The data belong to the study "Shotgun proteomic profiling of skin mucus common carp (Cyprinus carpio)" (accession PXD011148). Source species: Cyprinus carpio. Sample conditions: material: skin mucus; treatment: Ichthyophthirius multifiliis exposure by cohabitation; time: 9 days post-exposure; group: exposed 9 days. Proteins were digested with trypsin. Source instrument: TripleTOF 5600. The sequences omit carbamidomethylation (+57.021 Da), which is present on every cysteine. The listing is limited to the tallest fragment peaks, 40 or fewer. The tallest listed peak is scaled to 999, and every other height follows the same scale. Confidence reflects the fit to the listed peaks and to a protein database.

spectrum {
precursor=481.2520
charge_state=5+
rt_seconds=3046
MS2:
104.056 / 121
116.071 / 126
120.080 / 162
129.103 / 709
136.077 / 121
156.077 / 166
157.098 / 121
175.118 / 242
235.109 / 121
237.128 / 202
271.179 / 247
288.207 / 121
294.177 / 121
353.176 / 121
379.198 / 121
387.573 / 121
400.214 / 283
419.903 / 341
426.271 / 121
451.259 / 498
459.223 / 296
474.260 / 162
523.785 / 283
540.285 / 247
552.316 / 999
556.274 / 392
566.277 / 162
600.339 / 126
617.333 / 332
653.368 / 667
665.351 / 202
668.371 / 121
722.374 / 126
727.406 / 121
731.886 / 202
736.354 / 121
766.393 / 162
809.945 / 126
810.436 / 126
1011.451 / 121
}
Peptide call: GVKDAHGGKVNPPVFDMTTYLR (0.90)
Mods: none; Molecular formula: C107H168N30O31S; Calculated mass: 2401.2212 Da; Precursor mass error: +1.0 ppm; Explained intensity: 54%; Bond coverage: 8 of 21; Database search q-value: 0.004; Order not shown by the fragments: G1-V2, K3-D4, A5-D16
Assignments:
  552.316 y4+
  129.103 a2+
  653.368 y5+
  451.259 y3+
  459.223 internal-PVFD
  400.214 b4+
  271.179 y2-NH3+
  540.285 b16+++
  175.118 y1+
  120.080 imm(F)
  766.393 y6-H2O+
  136.077 imm(Y)
  157.098 b2+
  288.207 y2+
  353.176 b8-NH3++